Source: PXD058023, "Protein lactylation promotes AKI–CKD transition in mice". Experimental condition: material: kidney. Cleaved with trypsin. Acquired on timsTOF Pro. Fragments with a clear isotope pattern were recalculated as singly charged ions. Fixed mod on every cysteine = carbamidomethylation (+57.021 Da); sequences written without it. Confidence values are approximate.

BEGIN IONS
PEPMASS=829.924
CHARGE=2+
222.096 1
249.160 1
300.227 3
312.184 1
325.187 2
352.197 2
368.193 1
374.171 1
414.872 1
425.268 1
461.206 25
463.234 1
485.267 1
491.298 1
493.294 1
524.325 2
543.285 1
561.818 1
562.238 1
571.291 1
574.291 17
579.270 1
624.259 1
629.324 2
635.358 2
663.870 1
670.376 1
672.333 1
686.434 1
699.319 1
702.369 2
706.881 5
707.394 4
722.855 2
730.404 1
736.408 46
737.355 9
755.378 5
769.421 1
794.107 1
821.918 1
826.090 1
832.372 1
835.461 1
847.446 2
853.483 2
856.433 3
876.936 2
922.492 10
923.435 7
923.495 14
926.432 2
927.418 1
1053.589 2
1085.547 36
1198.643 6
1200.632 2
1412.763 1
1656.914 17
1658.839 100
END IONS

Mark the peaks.
312.18 is y_2 | 425.27 is y_3 | 524.33 is y_4 | 736.41 is y_6 | 922.49 is y_7 | 1085.55 is y_8 | 543.29 is y_8^2 | 1198.64 is y_9 | 1412.76 is y_10 | 706.88 is y_10^2 | 461.21 is b_3 | 574.29 is b_4 | 737.36 is b_5 | 923.44 is b_6 | 1658.84 is parent | 463.23 is IYW internal

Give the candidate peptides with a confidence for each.
1. DMK(+86.04)IYWPDVIHR, probability 85%

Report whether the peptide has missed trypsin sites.
The peptide contains none.

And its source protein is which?
Ribonuclease T2-B (Rnaset2b, C0HKG6), residues 96 to 107.

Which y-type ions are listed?
y2, y3, y4, y6, y7, y8, y9 and y10.